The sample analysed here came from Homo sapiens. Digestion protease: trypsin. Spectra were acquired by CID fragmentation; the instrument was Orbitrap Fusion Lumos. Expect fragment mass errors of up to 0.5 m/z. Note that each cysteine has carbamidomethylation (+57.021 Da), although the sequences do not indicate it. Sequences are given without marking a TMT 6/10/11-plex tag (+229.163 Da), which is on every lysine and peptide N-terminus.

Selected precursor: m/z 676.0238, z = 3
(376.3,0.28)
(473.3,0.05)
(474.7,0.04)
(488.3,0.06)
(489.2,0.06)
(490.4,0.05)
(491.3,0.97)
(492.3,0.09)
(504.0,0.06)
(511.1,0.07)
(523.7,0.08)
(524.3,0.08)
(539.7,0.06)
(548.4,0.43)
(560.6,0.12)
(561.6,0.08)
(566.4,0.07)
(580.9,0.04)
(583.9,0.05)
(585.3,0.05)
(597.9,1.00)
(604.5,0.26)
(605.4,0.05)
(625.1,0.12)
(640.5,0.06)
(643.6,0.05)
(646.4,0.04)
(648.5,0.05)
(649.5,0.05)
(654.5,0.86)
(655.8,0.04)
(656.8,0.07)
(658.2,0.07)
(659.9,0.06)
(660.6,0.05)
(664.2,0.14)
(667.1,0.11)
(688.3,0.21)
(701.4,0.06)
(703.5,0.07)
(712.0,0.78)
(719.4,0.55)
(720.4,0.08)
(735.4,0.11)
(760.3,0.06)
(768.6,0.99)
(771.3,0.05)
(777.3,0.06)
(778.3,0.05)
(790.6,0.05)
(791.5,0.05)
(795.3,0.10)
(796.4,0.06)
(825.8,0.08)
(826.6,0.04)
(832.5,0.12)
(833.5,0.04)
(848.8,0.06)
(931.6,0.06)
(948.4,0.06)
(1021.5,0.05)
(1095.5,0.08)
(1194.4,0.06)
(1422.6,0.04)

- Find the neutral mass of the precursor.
  2025.050 Da, i.e. (m/z − 1.00728) × 3.

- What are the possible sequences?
  1. EQSNPYM[Oxidation]VLDIDK (0.99)

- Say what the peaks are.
  376.3 (y1) | 473.3 (y2-H2O) | 491.3 (y2) | 492.3 (y2 13C) | 548.4 (b7^2) | 597.9 (b8^2) | 604.5 (y3) | 605.4 (y3 13C) | 654.5 (b9^2) | 688.3 (b4) | 701.4 (y4-H2O) | 712.0 (b10^2) | 719.4 (y4) | 720.4 (y4 13C) | 768.6 (b11^2) | 832.5 (y5) | 833.5 (y5 13C) | 931.6 (y6) | 948.4 (b6) | 1095.5 (b7) | 1194.4 (b8) | 1422.6 (b10)

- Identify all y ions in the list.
  y1, y2, y3, y4, y5 and y6.

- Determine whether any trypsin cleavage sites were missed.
  None present.

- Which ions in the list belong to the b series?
  b4, b6, b7, b8, b9, b10 and b11.

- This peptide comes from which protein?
  Rho-associated protein kinase 2 (ROCK2, O75116), residues 1192 to 1204.